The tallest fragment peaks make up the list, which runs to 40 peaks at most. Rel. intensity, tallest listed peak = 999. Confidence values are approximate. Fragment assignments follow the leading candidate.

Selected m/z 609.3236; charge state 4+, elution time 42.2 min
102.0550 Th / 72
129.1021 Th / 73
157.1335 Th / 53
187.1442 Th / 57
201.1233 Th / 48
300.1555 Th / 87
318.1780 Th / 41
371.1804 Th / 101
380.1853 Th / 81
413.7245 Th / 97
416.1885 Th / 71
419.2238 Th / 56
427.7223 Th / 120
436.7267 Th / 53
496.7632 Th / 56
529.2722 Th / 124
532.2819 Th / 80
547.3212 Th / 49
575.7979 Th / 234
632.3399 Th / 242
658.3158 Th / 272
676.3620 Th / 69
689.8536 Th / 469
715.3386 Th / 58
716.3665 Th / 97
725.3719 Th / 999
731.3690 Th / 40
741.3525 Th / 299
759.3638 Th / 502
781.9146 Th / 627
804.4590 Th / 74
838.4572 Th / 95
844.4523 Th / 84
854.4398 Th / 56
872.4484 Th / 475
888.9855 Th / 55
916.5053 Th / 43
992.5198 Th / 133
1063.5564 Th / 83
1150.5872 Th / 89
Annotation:
318.1780,y4
419.2238,y5 +T
547.3212,y6 +K
676.3620,y7 +E
804.4590,y8 +K
992.5198,y10 +GM
496.7632,y10 2+
1063.5564,y11 +A
532.2819,y11 2+
1150.5872,y12 +S
575.7979,y12 2+
632.3399,y13 2+ +L
689.8536,y14 2+ +D
725.3719,y15 2+ +A
781.9146,y16 2+ +L
838.4572,y17 2+ +L
888.9855,y18 2+ +T
416.1885,b4
529.2722,b5 +L
658.3158,b6 +E
759.3638,b7 +T
380.1853,b7 2+
872.4484,b8 +L
436.7267,b8 2+
129.1021,y1-H2O
716.3665,y15-H2O 2+
741.3525,b7-H2O
371.1804,b7-H2O 2+
854.4398,b8-H2O
427.7223,b8-H2O 2+
731.3690,a7
844.4523,a8
201.1233,internal-LS
300.1555,internal-LAD
102.0550,imm. E
Ranking:
1) SRGDLETLLADLSAGMKEKTGGGK: 99%
Modified residues: none
Chemical formula: C101H176N30O37S
Theoretical neutral mass: 2433.2533 Da
Error: +4.9 ppm
Bond coverage: 16 of 23
Taxon: Akkermansia muciniphila

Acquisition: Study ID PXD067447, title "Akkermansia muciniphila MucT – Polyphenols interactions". Source species: Akkermansia muciniphila ATCC BAA-835. Cleavage enzyme: trypsin. Instrument: Orbitrap Exploris 480; fragmentation: HCD.